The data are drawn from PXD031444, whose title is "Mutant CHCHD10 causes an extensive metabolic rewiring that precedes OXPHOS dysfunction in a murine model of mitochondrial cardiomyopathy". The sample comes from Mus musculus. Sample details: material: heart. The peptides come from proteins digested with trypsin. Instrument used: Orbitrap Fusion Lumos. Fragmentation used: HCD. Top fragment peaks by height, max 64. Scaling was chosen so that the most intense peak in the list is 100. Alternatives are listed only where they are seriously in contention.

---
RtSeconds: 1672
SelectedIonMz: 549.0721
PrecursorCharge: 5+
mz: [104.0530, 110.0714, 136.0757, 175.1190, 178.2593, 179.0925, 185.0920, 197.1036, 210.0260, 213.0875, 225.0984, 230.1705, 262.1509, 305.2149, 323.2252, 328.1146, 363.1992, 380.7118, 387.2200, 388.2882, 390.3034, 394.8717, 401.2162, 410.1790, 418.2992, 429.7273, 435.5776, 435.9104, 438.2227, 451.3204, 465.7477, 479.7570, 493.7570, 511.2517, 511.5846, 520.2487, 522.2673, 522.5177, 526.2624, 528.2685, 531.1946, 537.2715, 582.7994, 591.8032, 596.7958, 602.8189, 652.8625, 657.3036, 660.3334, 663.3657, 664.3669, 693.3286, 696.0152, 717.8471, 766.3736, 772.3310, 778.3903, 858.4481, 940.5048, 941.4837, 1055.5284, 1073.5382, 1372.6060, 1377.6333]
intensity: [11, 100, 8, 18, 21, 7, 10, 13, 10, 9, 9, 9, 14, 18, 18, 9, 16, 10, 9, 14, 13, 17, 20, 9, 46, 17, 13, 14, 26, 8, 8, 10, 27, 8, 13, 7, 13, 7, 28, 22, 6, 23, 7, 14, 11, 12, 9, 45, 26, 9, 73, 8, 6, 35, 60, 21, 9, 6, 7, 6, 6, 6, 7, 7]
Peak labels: 110.0714 = immonium H; 664.3669 = b3; 766.3736 = y10++; 418.2992 = b1; 657.3036 = y5; 717.8471 = y9++; 526.2624 = y4; 493.7570 = b6++; 660.3334 = y8++; 537.2715 = b7++; 528.2685 = b7-H2O++; 772.3310 = y6; 401.2162 = b4++; 305.2149 = intact tag; 175.1190 = y1; 429.7273 = b5++; 363.1992 = y3; 390.3034 = a1; 197.1036 = int(SH-CO); 511.5846 = y10+++ 13C; 602.8189 = y7++; 104.0530 = immonium M; 596.7958 = b8-H2O++; 185.0920 = int(PD-CO); 225.0984 = int(SH); 778.3903 = int(DDK[TMTpro]D); 328.1146 = int(PDD); 213.0875 = int(PD); 410.1790 = int(HGQS); 663.3657 = int(DDK[TMTpro]); 136.0757 = immonium Y; 511.2517 = y10+++; 693.3286 = y15+++; 1073.5382 = b7; 858.4481 = b5; 1055.5284 = b7-H2O
Best hit: [TMTpro]-LMDHGQSHPDDK[TMTpro]DMYSTR (99%)
Elemental formula: C103[13C]14H183N29[15N]4O38S2
Calculated monoisotopic mass: 2740.3194 Da
Intensity explained: 72%
Cleavages seen: 15 of 17
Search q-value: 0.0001
Protein: MICOS complex subunit Mic27 (Apool, Q78IK4)
Residues: 247-264
Residues the ladder does not order: M2-D3, S16-T17